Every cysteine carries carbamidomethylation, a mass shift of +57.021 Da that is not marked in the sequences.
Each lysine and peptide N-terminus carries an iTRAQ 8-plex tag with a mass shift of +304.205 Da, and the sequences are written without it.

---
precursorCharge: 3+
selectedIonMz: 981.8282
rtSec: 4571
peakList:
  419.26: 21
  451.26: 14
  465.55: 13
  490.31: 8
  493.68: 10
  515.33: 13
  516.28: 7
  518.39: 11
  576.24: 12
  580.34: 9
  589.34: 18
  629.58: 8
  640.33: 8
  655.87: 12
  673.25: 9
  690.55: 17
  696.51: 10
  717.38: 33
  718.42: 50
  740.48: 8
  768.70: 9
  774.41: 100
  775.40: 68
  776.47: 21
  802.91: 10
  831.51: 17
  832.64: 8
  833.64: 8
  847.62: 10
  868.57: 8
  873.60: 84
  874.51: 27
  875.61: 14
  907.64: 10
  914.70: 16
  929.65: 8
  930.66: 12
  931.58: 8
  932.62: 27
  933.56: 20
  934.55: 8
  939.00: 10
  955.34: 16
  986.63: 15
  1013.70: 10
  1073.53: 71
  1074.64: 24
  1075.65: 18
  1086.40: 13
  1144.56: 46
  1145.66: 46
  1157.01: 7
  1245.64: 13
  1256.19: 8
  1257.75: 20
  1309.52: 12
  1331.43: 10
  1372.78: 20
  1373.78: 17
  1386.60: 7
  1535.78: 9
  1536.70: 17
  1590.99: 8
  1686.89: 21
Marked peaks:
451.26: y3+ +FER
580.34: y4+ +E
717.38: y5+ +H
774.41: y6+ +G
873.60: y7+ +V
986.63: y8+ +L
1073.53: y9+ +S
1144.56: y10+ +A
1257.75: y11+ +I
629.58: y11++
1372.78: y12+ +D
1535.78: y13+ +Y
768.70: y13++
419.26: b1+ +N
518.39: b2+ +V
589.34: b3+ +A
718.42: b4+ +E
831.51: b5+ +L
932.62: b6+ +T
1686.89: b12+
1013.70: b7-H2O+
490.31: a2+
832.64: b5+ 13C
874.51: y7+ 13C
933.56: b6+ 13C
1074.64: y9+ 13C
1373.78: y12+ 13C
ID: NVAELTVM[+31.9898]DVYDIASLVGHEFER
Confidence: 0.90
Mods: dioxidation on M8
Precursor error: -0.4 ppm
Matched intensity: 59%
Backbone bonds with an ion: 17 of 22
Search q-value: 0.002
Measured neutral mass: 2942.463 Da
Stretches of unproven order: V7-V10, F21-R23

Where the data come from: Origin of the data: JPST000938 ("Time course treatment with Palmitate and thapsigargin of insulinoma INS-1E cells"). The material is from Rattus rattus. Sample details: material: INS-1E insulinoma cells; strain: INS-1E. The protease used was trypsin. How were the spectra acquired? On LTQ Orbitrap Velos, using CID. Fragment m/z values are accurate only to about 0.5.